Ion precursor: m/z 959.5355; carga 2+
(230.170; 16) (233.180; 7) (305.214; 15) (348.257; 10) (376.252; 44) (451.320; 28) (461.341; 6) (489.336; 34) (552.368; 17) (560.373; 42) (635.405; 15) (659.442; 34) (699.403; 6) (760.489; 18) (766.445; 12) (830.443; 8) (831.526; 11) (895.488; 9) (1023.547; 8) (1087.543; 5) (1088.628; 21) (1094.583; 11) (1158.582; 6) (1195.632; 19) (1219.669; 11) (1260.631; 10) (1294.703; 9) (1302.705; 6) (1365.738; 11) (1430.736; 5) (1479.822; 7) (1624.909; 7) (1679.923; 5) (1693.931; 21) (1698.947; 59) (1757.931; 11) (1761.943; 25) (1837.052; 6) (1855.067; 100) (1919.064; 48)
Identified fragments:
451.320 y1 +K[+304.2071]
552.368 y2 +T
699.403 y3 +M[+15.9949]
830.443 y4 +M
1087.543 y6 +QE
1158.582 y7 +A
376.252 b1 +[+304.2071]-A
489.336 b2 +I
560.373 b3 +A
659.442 b4 +V
760.489 b5 +T
831.526 b6 +A
1088.628 b8 +QE
1219.669 b9 +M
635.405 y3-CH4SO
766.445 y4-CH4SO
895.488 y5-CH4SO
1023.547 y6-CH4SO
1094.583 y7-CH4SO
1195.632 y8-CH4SO
1294.703 y9-CH4SO
1365.738 y10-CH4SO
1302.705 b10-CH4SO
348.257 a1
461.341 a2
305.214 whole tag
Likeliest peptide: [+304.2071]-AIAVTAQEMM[+15.9949]TK[+304.2071] [very strong, 99%]
Mods: a TMTpro tag on the N-terminus, oxidation on M10 and a TMTpro tag on K12; Calculated mass: 1917.0561 Da; Precursor mass error: +0.2 ppm; Explained intensity: 56%; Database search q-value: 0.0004; Protein: Talin-2 isoform X1 (TLN2, A0A9F2NHH7); Location: 1864-1875; Organism: Python bivittatus; Residues the ladder does not order: Q7-E8

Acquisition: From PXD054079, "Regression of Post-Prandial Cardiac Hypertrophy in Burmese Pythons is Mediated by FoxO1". Organism(s): Python bivittatus. Sample details: material: heart ventricle tissue; mixed: pooled feeding timepoints (TMT multiplex). The peptides come from proteins digested with trypsin. Instrument | Q Exactive HF-X. These are deconvoluted peaks, so an ion of higher charge, the precursor included, can appear at its 1+ m/z.